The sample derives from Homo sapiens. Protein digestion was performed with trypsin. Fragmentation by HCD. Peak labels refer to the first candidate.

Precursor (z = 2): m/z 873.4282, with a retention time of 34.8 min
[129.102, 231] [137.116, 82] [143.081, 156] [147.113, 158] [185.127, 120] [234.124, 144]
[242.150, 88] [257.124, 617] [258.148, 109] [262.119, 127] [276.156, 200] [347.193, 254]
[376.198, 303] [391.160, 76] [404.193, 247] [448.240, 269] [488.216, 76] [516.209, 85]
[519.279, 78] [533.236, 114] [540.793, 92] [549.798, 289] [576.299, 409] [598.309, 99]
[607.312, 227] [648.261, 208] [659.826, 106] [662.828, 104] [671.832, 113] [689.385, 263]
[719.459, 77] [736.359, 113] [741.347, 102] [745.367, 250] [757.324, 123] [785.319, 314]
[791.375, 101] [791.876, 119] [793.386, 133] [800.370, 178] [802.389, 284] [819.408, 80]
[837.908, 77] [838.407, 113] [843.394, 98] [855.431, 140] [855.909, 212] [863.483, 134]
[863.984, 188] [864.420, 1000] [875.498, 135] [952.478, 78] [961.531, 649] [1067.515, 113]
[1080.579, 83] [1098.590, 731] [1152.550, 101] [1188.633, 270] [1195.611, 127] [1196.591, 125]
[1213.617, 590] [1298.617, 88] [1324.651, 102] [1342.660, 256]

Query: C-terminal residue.
K = lysine.

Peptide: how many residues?
The peptide is 17 residues long.

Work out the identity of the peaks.
y1 at 147.113, y2 at 276.156, y3 at 347.193, y4 at 448.240, y5 at 519.279, y6 at 576.299, y7 at 689.385, y10 at 961.531, y11 at 1098.590, y11^2+ at 549.798, y12 at 1213.617, y12^2+ at 607.312, y13 at 1342.660, y13^2+ at 671.832, y14^2+ at 745.367, y15^2+ at 802.389, y16^2+ at 837.908, b2 at 143.081, b3 at 257.124, b4 at 404.193, b5 at 533.236, b6 at 648.261, b7 at 785.319, b13 at 1298.617, b16^2+ at 800.370, y1-H2O at 129.102, y2-H2O at 258.148, y11-H2O at 1080.579, y11-H2O^2+ at 540.793, y12-H2O at 1195.611, y12-NH3 at 1196.591, y12-H2O^2+ at 598.309, y13-H2O at 1324.651, y13-H2O^2+ at 662.828, y14-H2O^2+ at 736.359, y15-H2O^2+ at 793.386, b5-NH3 at 516.209, b11-H2O at 1152.550, b16-H2O^2+ at 791.375, a4 at 376.198, a7 at 757.324, prec-H2O^2+ at 864.420, internal NF-CO at 234.124, internal LGA at 242.150, internal NF at 262.119, internal NFE at 391.160, b16-H2O^2+ isotope at 791.876, y16^2+ isotope at 838.407

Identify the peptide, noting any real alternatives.
AANFEN(+0.98)HSGKLGATAEK
Est. probability: 0.99

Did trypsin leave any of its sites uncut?
Total missed: 1 (after K10).

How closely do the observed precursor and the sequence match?
Calc. m/z 873.4263, error +2.2 ppm.

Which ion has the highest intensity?
m/z 864.420 is labelled prec-H2O^2+, which refers to the whole peptide after loss of water.

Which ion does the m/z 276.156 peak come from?
The ion y2 accounts for m/z 276.156: the last 2 residues (EK), charge 1+.